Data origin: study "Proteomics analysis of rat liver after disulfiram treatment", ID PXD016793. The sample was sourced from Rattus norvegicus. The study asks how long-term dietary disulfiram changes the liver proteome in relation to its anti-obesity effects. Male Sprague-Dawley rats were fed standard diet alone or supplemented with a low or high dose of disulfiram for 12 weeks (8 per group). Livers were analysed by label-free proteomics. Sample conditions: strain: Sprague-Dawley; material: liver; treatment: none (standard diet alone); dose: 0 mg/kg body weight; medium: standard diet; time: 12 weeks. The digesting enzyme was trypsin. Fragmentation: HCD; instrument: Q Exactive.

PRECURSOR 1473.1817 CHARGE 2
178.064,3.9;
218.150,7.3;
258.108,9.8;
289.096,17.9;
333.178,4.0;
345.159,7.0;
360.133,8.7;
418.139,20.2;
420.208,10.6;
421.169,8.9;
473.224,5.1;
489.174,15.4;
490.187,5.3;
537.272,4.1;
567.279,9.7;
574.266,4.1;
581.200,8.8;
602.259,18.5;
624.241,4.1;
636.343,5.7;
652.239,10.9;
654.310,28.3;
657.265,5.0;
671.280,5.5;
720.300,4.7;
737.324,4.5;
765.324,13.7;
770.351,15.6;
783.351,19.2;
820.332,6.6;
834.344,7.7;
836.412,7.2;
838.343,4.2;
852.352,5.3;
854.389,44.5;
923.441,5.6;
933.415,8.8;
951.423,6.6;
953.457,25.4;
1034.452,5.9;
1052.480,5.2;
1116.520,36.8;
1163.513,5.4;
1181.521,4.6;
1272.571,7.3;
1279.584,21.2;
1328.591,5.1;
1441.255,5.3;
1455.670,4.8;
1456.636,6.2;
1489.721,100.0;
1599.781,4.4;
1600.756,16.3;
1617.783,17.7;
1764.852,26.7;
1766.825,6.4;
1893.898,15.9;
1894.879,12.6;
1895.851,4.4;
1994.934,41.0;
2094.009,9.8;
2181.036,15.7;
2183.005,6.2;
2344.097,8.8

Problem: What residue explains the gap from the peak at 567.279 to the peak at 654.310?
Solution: The distance between the peaks is 87.031, which fits the residue mass of serine (S), 87.032.

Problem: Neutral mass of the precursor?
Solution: Mass (neutral) 2944.349 Da, computed as (m/z − 1.00728) × 2.

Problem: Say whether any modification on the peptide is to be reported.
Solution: Affirmative: carbamidomethylation on C3.

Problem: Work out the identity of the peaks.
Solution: y2 (218.150), internal QE (258.108), internal C(+57.02)Q (289.096), y3 (333.178), b3 (345.159), internal AC(+57.02)Q (360.133), internal C(+57.02)QE (418.139), y4 (420.208), internal QEY (421.169), b4 (473.224), internal AC(+57.02)QE (489.174), internal PLYY (537.272), y5 (567.279), a5 (574.266), internal C(+57.02)QEY (581.200), b5 (602.259), internal PLYYV (636.343), y6 (654.310), a6 (737.324), b6 (765.324), y7 (783.351), b7-H2O (834.344), b7 (852.352), y8 (854.389), b8-H2O (933.415), b8 (951.423), y9 (953.457), b9-H2O (1034.452), b9 (1052.480), y10 (1116.520), b10-H2O (1163.513), b10 (1181.521), y11 (1279.584), b11 (1328.591), b12 (1456.636), y13 (1489.721), y14-H2O (1599.781), y14-NH3 (1600.756), y14 (1617.783), y15 (1764.852), y16 (1893.898), y17 (1994.934), y18 (2094.009), y19 (2181.036), y20 (2344.097)

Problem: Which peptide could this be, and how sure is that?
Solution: IAC(+57.02)QEYSVTEFQPLYYVAESFSDAK, confident